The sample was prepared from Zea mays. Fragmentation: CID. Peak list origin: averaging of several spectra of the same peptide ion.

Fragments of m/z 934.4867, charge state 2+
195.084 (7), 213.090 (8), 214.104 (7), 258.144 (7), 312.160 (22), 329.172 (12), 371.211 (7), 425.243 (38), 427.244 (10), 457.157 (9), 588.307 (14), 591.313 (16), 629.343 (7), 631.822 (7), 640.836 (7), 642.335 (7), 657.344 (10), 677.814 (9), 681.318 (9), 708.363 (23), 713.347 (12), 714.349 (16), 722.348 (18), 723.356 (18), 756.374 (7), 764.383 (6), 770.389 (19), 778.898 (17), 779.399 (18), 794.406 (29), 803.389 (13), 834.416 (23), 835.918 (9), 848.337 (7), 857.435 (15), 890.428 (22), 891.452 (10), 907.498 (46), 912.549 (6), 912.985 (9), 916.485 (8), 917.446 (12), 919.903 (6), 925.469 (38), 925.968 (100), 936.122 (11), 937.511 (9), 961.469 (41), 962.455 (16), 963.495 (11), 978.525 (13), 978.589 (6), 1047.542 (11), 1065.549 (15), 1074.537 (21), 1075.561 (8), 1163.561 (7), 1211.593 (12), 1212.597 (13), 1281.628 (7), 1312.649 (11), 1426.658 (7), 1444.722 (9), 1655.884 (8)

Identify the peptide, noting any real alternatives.
SLGALNTHLASNTYLVGH
Assignment confidence: 99%

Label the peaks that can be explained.
213.090  y2
312.160  y3
425.243  y4
588.307  y5
803.389  y7
890.428  y8
961.469  y9
1074.537  y10
1211.593  y11
1312.649  y12
1426.658  y13
770.389  y14++
834.416  y16++
258.144  b3
329.172  b4
657.344  b7
794.406  b8
907.498  b9
978.525  b10
1065.549  b11
640.836  b13++
722.348  b14++
778.898  b15++
1655.884  b16
195.084  y2-H2O
1047.542  b11-H2O
631.822  b13-H2O++
713.347  b14-H2O++
925.469  prec-H2O++
925.968  prec-NH3++
779.399  b15++ isotope
1212.597  y11 isotope

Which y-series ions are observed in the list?
y2, y3, y4, y5, y7, y8, y9, y10, y11, y12, y13, y14 and y16.

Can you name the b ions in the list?
b3, b4, b7, b8, b9, b10, b11, b13, b14, b15 and b16.

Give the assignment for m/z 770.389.
At m/z 770.389 the ion is y14++, which denotes the last 14 residues (LNTHLASNTYLVGH), charge 2+.